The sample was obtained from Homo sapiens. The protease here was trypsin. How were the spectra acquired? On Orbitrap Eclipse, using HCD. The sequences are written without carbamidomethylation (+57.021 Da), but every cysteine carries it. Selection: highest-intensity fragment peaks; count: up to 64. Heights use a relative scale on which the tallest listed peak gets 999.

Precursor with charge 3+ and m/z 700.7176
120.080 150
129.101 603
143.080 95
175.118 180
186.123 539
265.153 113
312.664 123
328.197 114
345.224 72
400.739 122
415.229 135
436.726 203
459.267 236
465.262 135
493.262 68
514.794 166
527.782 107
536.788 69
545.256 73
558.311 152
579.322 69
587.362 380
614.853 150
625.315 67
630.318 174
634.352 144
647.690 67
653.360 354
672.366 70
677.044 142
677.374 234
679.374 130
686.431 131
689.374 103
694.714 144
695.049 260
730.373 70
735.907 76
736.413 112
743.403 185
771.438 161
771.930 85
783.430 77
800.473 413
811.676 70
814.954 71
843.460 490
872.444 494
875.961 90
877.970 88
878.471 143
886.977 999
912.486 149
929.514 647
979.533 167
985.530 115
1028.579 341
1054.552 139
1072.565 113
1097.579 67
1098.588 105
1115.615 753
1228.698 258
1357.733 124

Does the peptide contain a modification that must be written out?
Modifications to report: none.

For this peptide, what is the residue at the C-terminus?
Arginine (R)

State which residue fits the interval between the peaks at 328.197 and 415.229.
Difference 87.032, in line with serine (S) (residue mass 87.032).

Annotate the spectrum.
{"175.12": "y1+ +R", "345.22": "y3+ +GI", "459.27": "y4+ +N", "587.36": "y5+ +K", "686.43": "y6+ +V", "800.47": "y7+ +N", "400.74": "y7++", "929.51": "y8+ +E", "465.26": "y8++", "1028.58": "y9+ +V", "514.79": "y9++", "1115.62": "y10+ +S", "558.31": "y10++", "1228.70": "y11+ +L", "614.85": "y11++", "1357.73": "y12+ +E", "679.37": "y12++", "735.91": "y13++ +L", "771.44": "y14++ +A", "814.95": "y15++ +S", "843.46": "y16++ +G", "886.98": "y17++ +S", "634.35": "y18+++ +K", "979.53": "y19++ +G", "653.36": "y19+++", "143.08": "b2+ +AA", "328.20": "b4+ +GK", "415.23": "b5+ +S", "630.32": "b8+ +GSA", "743.40": "b9+ +L", "872.44": "b10+ +E", "436.73": "b10++", "985.53": "b11+ +L", "1072.57": "b12+ +S", "536.79": "b12++", "878.47": "b18++", "912.49": "y8-NH3+", "1098.59": "y10-NH3+", "877.97": "y17-H2O++", "1054.55": "b12-H2O+", "527.78": "b12-H2O++", "694.71": "precursor-H2O+++", "695.05": "precursor-NH3+++", "186.12": "internal GK", "736.41": "y13++ isotope"}

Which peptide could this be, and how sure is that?
1) AAGKSGSALELSVENVKNGIR | 0.99